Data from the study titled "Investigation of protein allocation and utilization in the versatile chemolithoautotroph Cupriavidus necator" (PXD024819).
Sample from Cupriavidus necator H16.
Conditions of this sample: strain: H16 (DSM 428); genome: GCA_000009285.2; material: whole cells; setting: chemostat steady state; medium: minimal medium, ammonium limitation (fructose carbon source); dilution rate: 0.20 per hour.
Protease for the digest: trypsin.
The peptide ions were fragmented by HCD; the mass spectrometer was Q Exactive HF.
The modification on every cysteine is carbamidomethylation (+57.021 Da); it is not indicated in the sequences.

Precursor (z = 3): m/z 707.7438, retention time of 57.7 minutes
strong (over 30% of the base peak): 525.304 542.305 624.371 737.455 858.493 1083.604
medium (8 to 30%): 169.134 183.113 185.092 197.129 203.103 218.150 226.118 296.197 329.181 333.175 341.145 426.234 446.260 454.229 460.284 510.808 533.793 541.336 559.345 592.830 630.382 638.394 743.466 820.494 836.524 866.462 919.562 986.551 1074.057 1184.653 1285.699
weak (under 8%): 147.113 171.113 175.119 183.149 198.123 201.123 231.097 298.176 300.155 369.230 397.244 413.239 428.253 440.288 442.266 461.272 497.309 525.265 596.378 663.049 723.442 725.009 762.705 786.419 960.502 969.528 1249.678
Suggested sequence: VPVTGAVIVTTPQDIALLDAK [0.99]
Modified residues: none
Formula: C96H165N23O30
Share of listed intensity explained: 82%
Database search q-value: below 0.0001
Protein's organism: Cupriavidus necator
Measured neutral mass: 2120.210 Da
Peak identities:
m/z 147.113: y1
m/z 169.134: a2
m/z 171.113: internal AV
m/z 185.092: internal TT-H2O
m/z 197.129: b2
m/z 198.123: internal PQ-CO
m/z 201.123: y2-NH3
m/z 203.103: internal TT
m/z 218.150: y2
m/z 226.118: internal PQ
m/z 296.197: b3
m/z 298.176: internal PVT
m/z 300.155: internal TTP
m/z 329.181: internal VTGA
m/z 333.175: y3
m/z 341.145: internal PQD
m/z 397.244: b4
m/z 413.239: internal DIAL
m/z 426.234: internal PVTGA
m/z 428.253: y4-H2O
m/z 446.260: y4
m/z 454.229: internal PQDI
m/z 497.309: a6
m/z 525.265: internal PQDIA
m/z 525.304: b6
m/z 533.793: y10-NH3(2+)
m/z 541.336: y5-H2O
m/z 542.305: y10(2+)
m/z 559.345: y5
m/z 592.830: y11(2+)
m/z 596.378: a7
m/z 624.371: b7
m/z 630.382: y6
m/z 737.455: b8
m/z 743.466: y7
m/z 836.524: b9
m/z 858.493: y8
m/z 919.562: b10-H2O
m/z 969.528: y9-NH3
m/z 986.551: y9
m/z 1083.604: y10
m/z 1184.653: y11
m/z 1285.699: y12